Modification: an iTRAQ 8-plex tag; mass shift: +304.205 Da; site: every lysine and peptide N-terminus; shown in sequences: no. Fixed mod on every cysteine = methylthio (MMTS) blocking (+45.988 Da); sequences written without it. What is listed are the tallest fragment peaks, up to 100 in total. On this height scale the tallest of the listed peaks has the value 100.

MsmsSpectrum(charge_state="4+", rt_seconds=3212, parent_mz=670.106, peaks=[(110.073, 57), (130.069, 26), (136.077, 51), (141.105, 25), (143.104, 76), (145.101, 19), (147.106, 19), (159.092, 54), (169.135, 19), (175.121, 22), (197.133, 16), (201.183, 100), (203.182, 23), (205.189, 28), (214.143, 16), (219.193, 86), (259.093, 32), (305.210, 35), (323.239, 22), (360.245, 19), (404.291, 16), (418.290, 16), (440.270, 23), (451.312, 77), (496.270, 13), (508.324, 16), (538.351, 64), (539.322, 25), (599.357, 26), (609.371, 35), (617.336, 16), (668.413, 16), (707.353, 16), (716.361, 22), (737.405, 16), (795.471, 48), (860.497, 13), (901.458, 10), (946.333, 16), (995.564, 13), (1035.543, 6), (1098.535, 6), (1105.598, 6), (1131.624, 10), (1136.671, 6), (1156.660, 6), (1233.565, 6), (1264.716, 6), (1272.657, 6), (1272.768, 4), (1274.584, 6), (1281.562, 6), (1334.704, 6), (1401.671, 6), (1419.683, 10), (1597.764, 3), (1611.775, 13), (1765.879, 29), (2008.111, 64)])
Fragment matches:
* 451.312 = y1
* 538.351 = y2
* 609.371 = y3
* 795.471 = y4
* 995.564 = y6
* 418.290 = b1
* 1334.704 = b9
* 1611.775 = b11
* 716.361 = b10-17(2+)
* 1765.879 = b13-18
* 110.073 = H immonium
* 136.077 = Y immonium
* 159.092 = W immonium
* 305.210 = intact tag
Match: LFTAHNNMTNYATVWASK (highly likely)
Intensity explained: 36%
Cleavages seen: 8 of 17

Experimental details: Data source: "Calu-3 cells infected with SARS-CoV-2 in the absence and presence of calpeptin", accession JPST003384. In terms of species, the sample is from Homo sapiens. Recorded for this sample: strain: Calu-3; material: cells. Proteins were cut into peptides with trypsin. The measurements were made on TripleTOF 5600.